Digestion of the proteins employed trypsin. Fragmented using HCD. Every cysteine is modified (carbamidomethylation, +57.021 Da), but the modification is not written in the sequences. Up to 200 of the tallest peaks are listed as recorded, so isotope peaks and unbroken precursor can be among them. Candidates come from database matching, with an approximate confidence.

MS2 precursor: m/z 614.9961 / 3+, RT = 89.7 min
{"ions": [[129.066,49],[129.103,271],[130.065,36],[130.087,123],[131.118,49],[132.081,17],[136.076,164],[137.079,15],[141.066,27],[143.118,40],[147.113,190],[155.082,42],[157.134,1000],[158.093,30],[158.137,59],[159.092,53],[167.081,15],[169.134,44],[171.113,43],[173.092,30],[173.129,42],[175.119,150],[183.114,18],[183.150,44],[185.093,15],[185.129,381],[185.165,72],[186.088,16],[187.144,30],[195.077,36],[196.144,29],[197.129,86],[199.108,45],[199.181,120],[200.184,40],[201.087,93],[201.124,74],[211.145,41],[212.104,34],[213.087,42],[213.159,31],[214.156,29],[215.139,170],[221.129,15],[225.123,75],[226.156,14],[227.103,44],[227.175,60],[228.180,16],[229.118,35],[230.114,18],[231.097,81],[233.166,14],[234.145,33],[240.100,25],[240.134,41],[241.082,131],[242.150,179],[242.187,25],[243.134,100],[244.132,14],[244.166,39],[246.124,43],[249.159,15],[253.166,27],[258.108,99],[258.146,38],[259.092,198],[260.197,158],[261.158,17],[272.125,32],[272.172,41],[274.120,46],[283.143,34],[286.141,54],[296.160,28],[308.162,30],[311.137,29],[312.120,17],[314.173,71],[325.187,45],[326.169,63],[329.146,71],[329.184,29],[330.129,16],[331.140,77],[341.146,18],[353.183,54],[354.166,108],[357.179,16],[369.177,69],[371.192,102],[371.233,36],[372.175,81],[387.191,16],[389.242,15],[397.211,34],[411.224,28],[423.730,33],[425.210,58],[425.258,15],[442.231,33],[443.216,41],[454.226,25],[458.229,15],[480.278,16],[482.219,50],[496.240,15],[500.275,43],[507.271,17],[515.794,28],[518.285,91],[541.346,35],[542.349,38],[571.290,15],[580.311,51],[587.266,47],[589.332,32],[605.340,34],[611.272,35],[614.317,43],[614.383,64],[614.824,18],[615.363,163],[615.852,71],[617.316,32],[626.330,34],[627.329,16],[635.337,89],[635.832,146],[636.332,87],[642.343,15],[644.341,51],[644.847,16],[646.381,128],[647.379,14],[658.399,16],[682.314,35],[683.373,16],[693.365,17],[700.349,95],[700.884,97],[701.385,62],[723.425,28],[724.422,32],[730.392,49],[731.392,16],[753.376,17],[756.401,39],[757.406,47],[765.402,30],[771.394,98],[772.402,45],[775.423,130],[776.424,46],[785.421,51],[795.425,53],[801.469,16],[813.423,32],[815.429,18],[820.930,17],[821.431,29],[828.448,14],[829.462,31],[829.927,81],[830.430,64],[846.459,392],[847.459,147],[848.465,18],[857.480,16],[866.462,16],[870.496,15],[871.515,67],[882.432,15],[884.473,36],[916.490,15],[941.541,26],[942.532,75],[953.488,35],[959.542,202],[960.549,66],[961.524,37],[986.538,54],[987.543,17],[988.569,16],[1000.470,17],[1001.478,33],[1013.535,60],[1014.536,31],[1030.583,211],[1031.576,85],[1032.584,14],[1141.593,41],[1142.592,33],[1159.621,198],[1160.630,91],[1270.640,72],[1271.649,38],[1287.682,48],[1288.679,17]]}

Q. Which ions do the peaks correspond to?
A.
  147.113 y1 +K
  260.197 y2 +L
  389.242 y3 +E
  518.285 y4 +E
  646.381 y5 +K
  775.423 y6 +E
  846.459 y7 +A
  423.730 y7²⁺
  959.542 y8 +I
  480.278 y8²⁺
  1030.583 y9 +A
  515.794 y9²⁺
  1159.621 y10 +E
  580.311 y10²⁺
  1287.682 y11 +Q
  644.341 y11²⁺
  700.884 y12²⁺ +L
  765.402 y13²⁺ +E
  829.927 y14²⁺ +E
  185.129 b2 +AL
  314.173 b3 +E
  443.216 b4 +E
  129.103 y1-H2O
  130.087 y1-NH3
  242.187 y2-H2O
  371.233 y3-H2O
  500.275 y4-H2O
  757.406 y6-H2O
  828.448 y7-H2O
  941.541 y8-H2O
  942.532 y8-NH3
  1013.535 y9-NH3
  507.271 y9-NH3²⁺
  1141.593 y10-H2O
  1270.640 y11-NH3
  635.337 y11-H2O²⁺
  635.832 y11-NH3²⁺
  756.401 y13-H2O²⁺
  820.930 y14-H2O²⁺
  821.431 y14-NH3²⁺
  296.160 b3-H2O
  425.210 b4-H2O
  157.134 a2
  173.092 int. EA-CO
  201.087 int. EA
  214.156 int. LQ-CO
  215.139 int. LE-CO
  225.123 int. LE-H2O
  230.114 int. QE-CO
  231.097 int. EE-CO
  240.100 int. QE-H2O
  240.134 int. EK-H2O
  241.082 int. EE-H2O
  242.150 int. LQ
  243.134 int. LE
  258.108 int. QE
  258.146 int. EK
  259.092 int. EE
  311.137 int. QEA-H2O
  329.146 int. QEA
  329.184 int. AEK
  353.183 int. ELQ-H2O
  354.166 int. LEE-H2O
  369.177 int. EKE-H2O
  371.192 int. ELQ
  372.175 int. LEE
  387.191 int. EKE
  442.231 int. LQEA
  158.137 a2 iso1
  636.332 y11-NH3²⁺ iso1
  644.847 y11²⁺ iso1
  647.379 y5 iso1
  701.385 y12²⁺ iso1
  776.424 y6 iso1
  830.430 y14²⁺ iso1
  847.459 y7 iso1
  848.465 y7 iso2
  960.549 y8 iso1
  1014.536 y9-NH3 iso1
  1142.592 y10-H2O iso1
  1160.630 y10 iso1
  1271.649 y11-NH3 iso1
  1288.679 y11 iso1

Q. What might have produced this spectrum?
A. ALEELQEAIAEKEELK - 99%

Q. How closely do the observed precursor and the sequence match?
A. The error is +2.3 ppm, given a calculated m/z of 614.9947.